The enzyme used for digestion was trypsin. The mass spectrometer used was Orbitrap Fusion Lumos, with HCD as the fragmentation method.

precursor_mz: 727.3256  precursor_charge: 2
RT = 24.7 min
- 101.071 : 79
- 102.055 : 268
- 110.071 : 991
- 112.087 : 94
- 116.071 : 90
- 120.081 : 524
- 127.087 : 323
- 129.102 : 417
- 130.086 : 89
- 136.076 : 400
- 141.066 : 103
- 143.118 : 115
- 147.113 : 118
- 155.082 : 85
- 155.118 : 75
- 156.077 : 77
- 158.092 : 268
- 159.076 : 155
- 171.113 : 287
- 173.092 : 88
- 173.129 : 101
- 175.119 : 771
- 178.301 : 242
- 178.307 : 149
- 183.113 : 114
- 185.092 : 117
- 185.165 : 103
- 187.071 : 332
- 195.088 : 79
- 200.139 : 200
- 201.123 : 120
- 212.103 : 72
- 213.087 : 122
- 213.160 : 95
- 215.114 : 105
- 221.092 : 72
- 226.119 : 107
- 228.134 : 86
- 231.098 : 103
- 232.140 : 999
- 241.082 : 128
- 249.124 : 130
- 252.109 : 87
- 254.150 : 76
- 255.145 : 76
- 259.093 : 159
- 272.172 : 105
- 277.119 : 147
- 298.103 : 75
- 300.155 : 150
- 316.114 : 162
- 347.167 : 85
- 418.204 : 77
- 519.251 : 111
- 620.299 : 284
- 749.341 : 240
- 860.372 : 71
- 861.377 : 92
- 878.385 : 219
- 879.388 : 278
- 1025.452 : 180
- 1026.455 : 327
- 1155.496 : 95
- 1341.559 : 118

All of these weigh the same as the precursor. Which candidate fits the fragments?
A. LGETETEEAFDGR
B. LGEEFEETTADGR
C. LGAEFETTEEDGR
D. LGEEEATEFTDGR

The peptide is LGEEFEETTADGR (B).

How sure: confident, 99%
Fragment ions:
175.12  y1
232.14  y2
347.17  y3
418.20  y4
519.25  y5
620.30  y6
749.34  y7
878.39  y8
1025.45  y9
171.11  b2
300.16  b3
158.09  y1-NH3
215.11  y2-NH3
860.37  y8-H2O
143.12  a2
298.10  internal-GEE-H2O
316.11  internal-GEE
102.06  imm E
112.09  imm R-NH3
120.08  imm F